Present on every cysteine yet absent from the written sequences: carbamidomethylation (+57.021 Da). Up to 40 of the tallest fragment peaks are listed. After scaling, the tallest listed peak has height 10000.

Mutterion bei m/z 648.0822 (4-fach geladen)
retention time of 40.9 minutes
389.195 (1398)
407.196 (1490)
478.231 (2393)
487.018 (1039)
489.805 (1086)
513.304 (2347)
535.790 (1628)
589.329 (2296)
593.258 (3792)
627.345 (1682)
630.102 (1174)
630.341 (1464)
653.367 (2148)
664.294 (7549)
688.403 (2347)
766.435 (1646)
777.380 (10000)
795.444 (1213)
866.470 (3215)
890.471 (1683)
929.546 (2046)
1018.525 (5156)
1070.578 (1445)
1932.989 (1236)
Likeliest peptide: AITQVGTISANGDETIGAIIADAMEK 90%
Formula: C109H185N29O41S
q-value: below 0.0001
Source protein: Chaperonin GroEL 1 (groEL1, Q1D3Y5)
Measured neutral mass: 2588.300 Da
What each peak is: 777.38 = y7, 664.29 = y6, 1018.53 = y10, 593.26 = y5, 478.23 = y4, 513.30 = b5, 653.37 = b7-H2O, 890.47 = y8, 407.20 = y3, 389.20 = y7++
Likely interfering peptide: RIDIEPAAFGALVTELAR, 3+, precursor 648.03. Ions: 589.33 = y5, 627.35 = b5, 688.40 = y6, 866.47 = b8, 929.55 = y9

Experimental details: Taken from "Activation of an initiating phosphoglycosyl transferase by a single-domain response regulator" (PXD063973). The sample is from Myxococcus xanthus DK 1622. Sample conditions: strain: DK1622 background; material: cells. Protease for the digest: trypsin. Measured on Orbitrap Exploris 480 (HCD).